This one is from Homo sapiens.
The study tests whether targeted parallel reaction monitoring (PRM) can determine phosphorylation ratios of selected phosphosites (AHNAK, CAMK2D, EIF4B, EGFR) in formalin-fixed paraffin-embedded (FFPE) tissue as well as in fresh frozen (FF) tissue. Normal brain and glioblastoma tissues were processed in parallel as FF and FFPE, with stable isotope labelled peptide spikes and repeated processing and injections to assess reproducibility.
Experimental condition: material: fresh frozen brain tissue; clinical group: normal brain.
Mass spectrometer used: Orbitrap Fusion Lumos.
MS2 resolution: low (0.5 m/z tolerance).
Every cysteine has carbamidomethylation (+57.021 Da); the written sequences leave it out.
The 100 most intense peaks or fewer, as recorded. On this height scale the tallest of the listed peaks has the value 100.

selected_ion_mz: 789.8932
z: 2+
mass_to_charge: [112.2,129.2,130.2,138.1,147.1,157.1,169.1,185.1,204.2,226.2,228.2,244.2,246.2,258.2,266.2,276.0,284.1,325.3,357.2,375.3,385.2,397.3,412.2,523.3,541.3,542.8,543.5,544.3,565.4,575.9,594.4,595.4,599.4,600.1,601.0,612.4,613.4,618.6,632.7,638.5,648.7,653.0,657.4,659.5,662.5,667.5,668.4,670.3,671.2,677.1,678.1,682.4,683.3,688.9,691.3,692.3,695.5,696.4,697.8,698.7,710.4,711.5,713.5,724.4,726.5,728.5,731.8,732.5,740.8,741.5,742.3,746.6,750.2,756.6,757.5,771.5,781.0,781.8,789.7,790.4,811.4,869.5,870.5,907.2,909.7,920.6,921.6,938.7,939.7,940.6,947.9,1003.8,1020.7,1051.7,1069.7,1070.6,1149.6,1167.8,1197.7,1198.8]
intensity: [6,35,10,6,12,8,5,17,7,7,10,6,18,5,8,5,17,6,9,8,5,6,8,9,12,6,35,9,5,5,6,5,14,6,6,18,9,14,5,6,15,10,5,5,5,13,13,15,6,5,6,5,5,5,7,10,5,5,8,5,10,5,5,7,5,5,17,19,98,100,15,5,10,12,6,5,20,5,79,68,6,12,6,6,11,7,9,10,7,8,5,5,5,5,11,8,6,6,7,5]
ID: SPVKEEAKS(ph)PAEVK
Confidence in the match: 99%
Molecular formula: C65H112N17O26P; Theoretical neutral mass: 1577.7702 Da; Precursor error: +1.0 ppm; Share of listed intensity explained: 42%; Source protein: Neurofilament heavy polypeptide (NEFH, P12036); Protein positions: 620-633; Observed mass: 1577.772 Da
Annotated peaks: 147.1 [y1+]; 246.2 [y2+]; 375.3 [y3+]; 543.5 [y5+]; 710.4 [y6+]; 185.1 [b2+]; 284.1 [b3+]; 412.2 [b4+]; 541.3 [b5+]; 670.3 [b6+]; 869.5 [b8+]; 129.2 [y1-H2O+]; 228.2 [y2-H2O+]; 357.2 [y3-H2O+]; 612.4 [y6-H3PO4+]; 692.3 [y6-H2O+]; 811.4 [y8-H3PO4+]; 940.6 [y9-H3PO4+]; 1069.7 [y10-H3PO4+]; 1197.7 [y11-H3PO4+]; 599.4 [y11-H3PO4++]; 266.2 [b3-H2O+]; 523.3 [b5-H2O+]; 724.4 [b7-NH3+]; 618.6 [b12-H3PO4++]; 157.1 [a2+]; 740.8 [prec-H3PO4++]; 781.0 [prec-H2O++]; 544.3 [y5+ 13C]; 613.4 [y6-H3PO4+ 13C]; 671.2 [b6+ 13C]; 711.5 [y6+ 13C]; 870.5 [b8+ 13C]; 1070.6 [y10-H3PO4+ 13C]; 1198.8 [y11-H3PO4+ 13C]